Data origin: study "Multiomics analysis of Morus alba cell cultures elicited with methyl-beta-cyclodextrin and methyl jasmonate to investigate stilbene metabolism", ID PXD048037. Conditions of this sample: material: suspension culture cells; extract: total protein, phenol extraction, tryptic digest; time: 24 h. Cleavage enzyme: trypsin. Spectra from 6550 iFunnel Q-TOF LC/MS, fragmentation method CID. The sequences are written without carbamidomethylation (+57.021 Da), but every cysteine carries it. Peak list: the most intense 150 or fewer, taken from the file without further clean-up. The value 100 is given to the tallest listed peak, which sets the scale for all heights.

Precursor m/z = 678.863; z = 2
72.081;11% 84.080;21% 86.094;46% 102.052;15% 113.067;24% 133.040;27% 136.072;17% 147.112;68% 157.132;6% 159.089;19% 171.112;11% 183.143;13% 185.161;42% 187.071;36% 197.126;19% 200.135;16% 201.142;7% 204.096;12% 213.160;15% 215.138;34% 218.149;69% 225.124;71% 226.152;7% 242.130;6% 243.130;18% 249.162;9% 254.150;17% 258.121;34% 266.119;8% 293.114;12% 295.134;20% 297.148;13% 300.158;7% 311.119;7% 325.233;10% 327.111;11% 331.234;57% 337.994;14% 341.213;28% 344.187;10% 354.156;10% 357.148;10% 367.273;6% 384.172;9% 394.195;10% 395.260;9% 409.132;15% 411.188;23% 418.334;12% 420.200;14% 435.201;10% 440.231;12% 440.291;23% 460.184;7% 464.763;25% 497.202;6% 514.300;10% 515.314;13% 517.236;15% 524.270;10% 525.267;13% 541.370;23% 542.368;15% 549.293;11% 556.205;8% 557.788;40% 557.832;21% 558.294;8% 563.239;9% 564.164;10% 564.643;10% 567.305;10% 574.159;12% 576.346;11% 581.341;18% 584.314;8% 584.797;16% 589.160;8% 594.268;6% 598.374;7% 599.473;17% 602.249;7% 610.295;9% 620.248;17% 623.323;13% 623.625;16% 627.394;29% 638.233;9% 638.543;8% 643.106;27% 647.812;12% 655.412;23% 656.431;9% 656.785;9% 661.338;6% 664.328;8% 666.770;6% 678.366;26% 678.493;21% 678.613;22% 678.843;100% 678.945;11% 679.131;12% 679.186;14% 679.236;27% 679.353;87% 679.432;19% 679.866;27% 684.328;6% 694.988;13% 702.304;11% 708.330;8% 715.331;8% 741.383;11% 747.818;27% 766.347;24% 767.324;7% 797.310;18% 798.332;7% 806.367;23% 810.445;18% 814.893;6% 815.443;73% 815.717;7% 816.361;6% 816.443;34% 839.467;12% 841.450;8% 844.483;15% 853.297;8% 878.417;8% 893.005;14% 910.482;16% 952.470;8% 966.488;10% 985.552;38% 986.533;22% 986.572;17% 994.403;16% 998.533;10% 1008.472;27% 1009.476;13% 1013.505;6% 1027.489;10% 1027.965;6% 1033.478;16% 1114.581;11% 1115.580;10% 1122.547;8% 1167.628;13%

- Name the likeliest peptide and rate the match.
  1. ELEGLCNPIIAK (confidence 99%)

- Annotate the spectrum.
  immonium K-NH3 84.080
immonium L/I 86.094
y1 147.112
a2 215.138
y2 218.149
b2-H2O 225.124
b2 243.130
y3 331.234
a3 344.187
b4-H2O 411.188
int. EGLC 460.184
y8 2+ 464.763
b5-H2O 524.270
y5 541.370
y10-NH3 2+ 549.293
y10 2+ 557.788
y10 2+ isotope 558.294
y6 655.412
b6 702.304
b7-H2O 798.332
y7 815.443
b7 816.361
y7 isotope 816.443
y9 985.552
b9-H2O 1008.472
b9-H2O isotope 1009.476
y10 1114.581
y10 isotope 1115.580
b10-NH3 1122.547

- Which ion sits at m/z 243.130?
  m/z 243.130 is due to b2, that is, the first 2 residues (EL), charge 1+.

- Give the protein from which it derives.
  Heat shock 70 kDa protein (L484_018081, W9QV79, Morus notabilis), residues 604 to 615.

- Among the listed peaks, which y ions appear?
  y1, y2, y3, y5, y6, y7, y8, y9 and y10.

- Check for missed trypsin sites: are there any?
  No site was missed.